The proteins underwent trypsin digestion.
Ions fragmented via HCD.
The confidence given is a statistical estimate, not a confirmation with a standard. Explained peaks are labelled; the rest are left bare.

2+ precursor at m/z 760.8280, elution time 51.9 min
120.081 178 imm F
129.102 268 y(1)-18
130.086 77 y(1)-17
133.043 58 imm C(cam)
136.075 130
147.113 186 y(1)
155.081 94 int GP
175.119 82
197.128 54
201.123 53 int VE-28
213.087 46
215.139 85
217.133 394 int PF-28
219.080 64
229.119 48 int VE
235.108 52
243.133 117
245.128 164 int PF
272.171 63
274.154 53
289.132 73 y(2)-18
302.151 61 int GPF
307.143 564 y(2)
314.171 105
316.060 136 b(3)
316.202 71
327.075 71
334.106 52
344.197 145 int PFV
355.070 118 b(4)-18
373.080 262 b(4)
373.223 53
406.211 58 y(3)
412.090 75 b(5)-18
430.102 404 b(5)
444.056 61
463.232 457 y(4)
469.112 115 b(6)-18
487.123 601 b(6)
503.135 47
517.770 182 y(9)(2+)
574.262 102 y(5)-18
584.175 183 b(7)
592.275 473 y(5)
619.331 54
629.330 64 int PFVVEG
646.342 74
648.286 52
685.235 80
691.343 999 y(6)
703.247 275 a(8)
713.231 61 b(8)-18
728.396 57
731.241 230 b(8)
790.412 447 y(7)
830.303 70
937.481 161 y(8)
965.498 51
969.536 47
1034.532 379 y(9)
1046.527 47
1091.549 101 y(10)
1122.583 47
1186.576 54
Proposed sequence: C(+39.99)DGGGGPFVVEGVC(+57.02)K (70%)